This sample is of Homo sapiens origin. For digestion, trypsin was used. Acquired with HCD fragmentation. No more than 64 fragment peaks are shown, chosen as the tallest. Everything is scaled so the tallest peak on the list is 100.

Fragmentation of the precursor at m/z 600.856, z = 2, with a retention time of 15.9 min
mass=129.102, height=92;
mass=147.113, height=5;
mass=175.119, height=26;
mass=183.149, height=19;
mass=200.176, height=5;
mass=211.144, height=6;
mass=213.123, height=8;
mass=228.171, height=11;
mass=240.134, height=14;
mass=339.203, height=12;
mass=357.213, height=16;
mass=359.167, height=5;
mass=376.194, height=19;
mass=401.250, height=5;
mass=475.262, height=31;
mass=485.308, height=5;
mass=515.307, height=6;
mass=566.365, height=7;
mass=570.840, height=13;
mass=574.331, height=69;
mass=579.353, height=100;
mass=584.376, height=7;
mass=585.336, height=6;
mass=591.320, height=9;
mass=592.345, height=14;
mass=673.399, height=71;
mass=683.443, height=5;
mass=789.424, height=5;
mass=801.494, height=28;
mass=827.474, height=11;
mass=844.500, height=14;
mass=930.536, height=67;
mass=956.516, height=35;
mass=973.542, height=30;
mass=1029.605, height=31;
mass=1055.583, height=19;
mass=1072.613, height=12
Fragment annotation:
175.12 y1 +R
376.19 y3 +SN
475.26 y4 +V
574.33 y5 +V
673.40 y6 +V
844.50 y7 +K[+43.0058]
973.54 y8 +E
1072.61 y9 +V
228.17 b2 +KV
357.21 b3 +E
359.17 y3-NH3
827.47 y7-NH3
956.52 y8-NH3
1055.58 y9-NH3
211.14 b2-NH3
339.20 b3-H2O
200.18 a2
592.35 prec-NH3(2+)
Call: KVEK[+43.0058]VVVSNR
Assignment confidence: 80%
Could also be: [+43.0058]-KVEKVVVSNR, probability 15%
Taxon: Homo sapiens
Neutral mass: 1199.697 Da